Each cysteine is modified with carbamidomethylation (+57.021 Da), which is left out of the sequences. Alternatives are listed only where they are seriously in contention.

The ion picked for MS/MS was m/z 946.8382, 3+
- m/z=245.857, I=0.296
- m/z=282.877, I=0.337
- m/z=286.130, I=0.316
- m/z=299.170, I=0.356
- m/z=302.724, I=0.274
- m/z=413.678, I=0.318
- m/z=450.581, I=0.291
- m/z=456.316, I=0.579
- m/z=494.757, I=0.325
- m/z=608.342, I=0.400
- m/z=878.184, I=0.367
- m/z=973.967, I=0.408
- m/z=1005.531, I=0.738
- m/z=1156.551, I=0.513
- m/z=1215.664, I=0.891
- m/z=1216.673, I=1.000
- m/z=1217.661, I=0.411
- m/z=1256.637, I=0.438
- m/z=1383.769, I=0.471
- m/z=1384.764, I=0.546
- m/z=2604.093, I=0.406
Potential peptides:
#1 LGQLGQGSQTDAVLSPAPISYNGQPLVK: 0.60
Observed mass: 2837.493 Da
Annotation: b3 299.170, y4 456.316, y9-NH3^2 494.757, y11^2 608.342, y9 1005.531, b12 1156.551, y11 1215.664, y11 13C 1216.673, y13 1383.769, y13 13C 1384.764

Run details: Sample organism: Sparus aurata. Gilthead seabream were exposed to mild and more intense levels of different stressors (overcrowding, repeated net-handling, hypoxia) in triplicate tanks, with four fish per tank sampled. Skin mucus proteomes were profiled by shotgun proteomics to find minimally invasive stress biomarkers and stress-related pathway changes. The sample: material: skin mucus; treatment: hypoxia. Cleavage enzyme: trypsin. The measurements were made on Q Exactive.